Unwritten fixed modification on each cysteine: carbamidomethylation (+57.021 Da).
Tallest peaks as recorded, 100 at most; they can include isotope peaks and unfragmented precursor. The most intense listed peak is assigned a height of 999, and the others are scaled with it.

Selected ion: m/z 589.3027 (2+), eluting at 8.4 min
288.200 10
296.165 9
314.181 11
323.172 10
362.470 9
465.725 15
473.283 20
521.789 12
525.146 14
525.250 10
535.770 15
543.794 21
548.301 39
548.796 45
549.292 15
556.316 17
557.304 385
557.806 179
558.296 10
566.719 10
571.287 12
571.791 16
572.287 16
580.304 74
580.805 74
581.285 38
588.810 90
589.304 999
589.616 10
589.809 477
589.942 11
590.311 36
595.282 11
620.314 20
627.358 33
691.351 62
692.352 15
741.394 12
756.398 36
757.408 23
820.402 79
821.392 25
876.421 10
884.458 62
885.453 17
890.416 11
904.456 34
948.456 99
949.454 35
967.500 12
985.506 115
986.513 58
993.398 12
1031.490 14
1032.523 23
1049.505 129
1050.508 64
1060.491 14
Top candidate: KTQEAM[Oxidation]NAIR
Est. probability: 99%
Alternatives: none found
Modified residues: oxidation on M6; Molecular formula: C47H84N16O17S; Calculated mass: 1176.5921 Da; Error: -1.1 ppm; Matched intensity: 85%; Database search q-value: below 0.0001; Precursor neutral mass: 1176.591 Da
Labelled peaks:
ion	m/z
y_2	288.200
y_8-H2O^2+	465.725
y_4	473.283
y_9^2+	525.250
y_5-CH4SO	556.316
prec-CH4SO^2+	557.304
prec-CH4SO^2+ isotope	557.806
b_5	558.296
prec-H2O^2+	580.304
prec-H2O^2+ isotope	580.805
prec^2+	589.304
prec^2+ isotope	589.809
prec^2+ 2nd isotope	590.311
y_5	620.314
y_6-CH4SO	627.358
y_6	691.351
y_6 isotope	692.352
y_7-CH4SO	756.398
y_7-CH4SO isotope	757.408
y_7	820.402
y_8-CH4SO	884.458
b_8	890.416
y_8	948.456
y_8 isotope	949.454
y_9-CH4SO	985.506
y_9-CH4SO isotope	986.513
y_9-H2O	1031.490
y_9	1049.505
y_9 isotope	1050.508

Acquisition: Species sampled: Myxococcus xanthus. Sample conditions: material: cells; treatment: biotin 100 µM and cephalexin 35 µg/ml; time: 4 h; medium: 1% CTT liquid medium; extract: streptavidin enrichment of biotinylated proteins, on-bead tryptic digest. Proteolysis was carried out with trypsin. Acquisition details: instrument Orbitrap Exploris 480, fragmentation HCD.